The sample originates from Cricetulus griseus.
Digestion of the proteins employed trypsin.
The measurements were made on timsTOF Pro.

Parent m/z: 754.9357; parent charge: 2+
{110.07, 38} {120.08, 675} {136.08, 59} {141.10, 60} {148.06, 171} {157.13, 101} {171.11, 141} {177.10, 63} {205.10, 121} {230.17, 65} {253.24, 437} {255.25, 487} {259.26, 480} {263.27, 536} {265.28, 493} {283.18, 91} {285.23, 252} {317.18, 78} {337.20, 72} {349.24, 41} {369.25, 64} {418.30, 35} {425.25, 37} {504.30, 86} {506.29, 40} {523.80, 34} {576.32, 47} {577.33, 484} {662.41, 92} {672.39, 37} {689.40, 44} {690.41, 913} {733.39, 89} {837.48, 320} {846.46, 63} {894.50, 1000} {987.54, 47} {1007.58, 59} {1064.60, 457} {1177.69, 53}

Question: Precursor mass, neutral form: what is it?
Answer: Evaluating 2 × (m/z − 1.00728) gives 1507.857 Da.

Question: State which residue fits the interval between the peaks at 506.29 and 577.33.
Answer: A gap of 71.04 fits alanine (A), residue mass 71.04.

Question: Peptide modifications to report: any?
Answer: Yes, the peptide is modified: a TMTpro tag on the N-terminus.

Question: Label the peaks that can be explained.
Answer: 148.06: y1; 672.39: y7; 506.29: b2; 577.33: b3; 690.41: b4; 837.48: b5; 894.50: b6; 1007.58: b7; 1064.60: b8; 1177.69: b9; 171.11: internal GL; 120.08: immonium F

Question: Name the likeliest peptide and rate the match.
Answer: (+304.21)-SNAIFGLGLLAE
Estimated confidence: high
Other contenders: none found